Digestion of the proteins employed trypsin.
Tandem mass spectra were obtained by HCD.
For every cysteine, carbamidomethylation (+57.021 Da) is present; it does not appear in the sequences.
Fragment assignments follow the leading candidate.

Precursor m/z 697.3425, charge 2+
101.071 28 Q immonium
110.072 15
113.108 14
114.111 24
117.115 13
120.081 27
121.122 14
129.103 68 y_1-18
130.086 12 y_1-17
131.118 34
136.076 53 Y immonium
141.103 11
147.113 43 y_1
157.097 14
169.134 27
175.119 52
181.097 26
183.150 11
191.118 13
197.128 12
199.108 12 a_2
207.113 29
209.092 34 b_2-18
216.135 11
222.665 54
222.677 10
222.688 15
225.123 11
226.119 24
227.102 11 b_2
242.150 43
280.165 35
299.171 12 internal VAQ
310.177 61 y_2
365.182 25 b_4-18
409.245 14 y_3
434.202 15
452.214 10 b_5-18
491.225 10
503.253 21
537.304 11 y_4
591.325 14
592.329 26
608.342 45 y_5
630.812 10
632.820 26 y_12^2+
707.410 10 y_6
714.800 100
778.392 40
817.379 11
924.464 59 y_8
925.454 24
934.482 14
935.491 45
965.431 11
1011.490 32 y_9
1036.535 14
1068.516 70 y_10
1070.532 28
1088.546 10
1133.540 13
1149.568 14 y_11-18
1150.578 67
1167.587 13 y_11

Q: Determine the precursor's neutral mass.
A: A neutral mass of 1392.670 Da follows from (m/z − 1.00728) × 2.

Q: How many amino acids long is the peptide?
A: 13 residues long.

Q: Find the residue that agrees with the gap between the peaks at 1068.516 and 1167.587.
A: The spacing comes out at 99.071. That corresponds to valine (V), residue mass 99.068.

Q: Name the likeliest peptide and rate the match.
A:
* EPVGSGCVAQVYK [high, 99%]

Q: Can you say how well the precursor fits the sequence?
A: Theoretical m/z 697.3427; mass error -0.2 ppm.

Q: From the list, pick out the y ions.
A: y1, y2, y3, y4, y5, y6, y8, y9, y10, y11 and y12.

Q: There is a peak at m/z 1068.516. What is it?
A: The peak at m/z 1068.516 is y_10: the last 10 residues (GSGCVAQVYK), charge 1+.